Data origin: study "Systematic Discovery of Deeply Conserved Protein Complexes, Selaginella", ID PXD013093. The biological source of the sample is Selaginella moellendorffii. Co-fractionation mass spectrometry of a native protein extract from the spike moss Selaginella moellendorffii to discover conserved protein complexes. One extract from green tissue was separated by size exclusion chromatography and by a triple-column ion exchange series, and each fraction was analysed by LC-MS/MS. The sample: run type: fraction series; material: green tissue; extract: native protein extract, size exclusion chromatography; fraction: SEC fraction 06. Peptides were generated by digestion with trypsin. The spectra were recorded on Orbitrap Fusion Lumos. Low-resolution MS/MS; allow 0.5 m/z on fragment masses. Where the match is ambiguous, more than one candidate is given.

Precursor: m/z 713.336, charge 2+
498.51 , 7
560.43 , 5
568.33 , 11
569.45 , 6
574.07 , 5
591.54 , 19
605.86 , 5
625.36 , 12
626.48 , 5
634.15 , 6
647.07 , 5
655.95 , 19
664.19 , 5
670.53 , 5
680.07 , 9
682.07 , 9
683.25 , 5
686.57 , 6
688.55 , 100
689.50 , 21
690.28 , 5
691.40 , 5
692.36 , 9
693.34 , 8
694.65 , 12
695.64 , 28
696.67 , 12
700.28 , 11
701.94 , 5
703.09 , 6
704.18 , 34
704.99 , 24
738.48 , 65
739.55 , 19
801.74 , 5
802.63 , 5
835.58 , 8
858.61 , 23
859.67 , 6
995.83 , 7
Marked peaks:
498.51,y9(2+)
568.33,b5
591.54,y5
625.36,b6
626.48,b6 13C
655.95,y12(2+)
670.53,y6-H2O
688.55,y6
689.50,y6 13C
704.18,precursor-H2O(2+)
738.48,b7
739.55,b7 13C
801.74,y7
835.58,b8
858.61,y8
859.67,y8 13C
995.83,y9
Assignment: DEADHGLPPPSYK (secure)
Matched intensity: 65%
Cleavages seen: 6 of 12
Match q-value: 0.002
Specificity: one end was not made by the enzyme
Order not fixed by the main ion series: E2-D4, P9-K13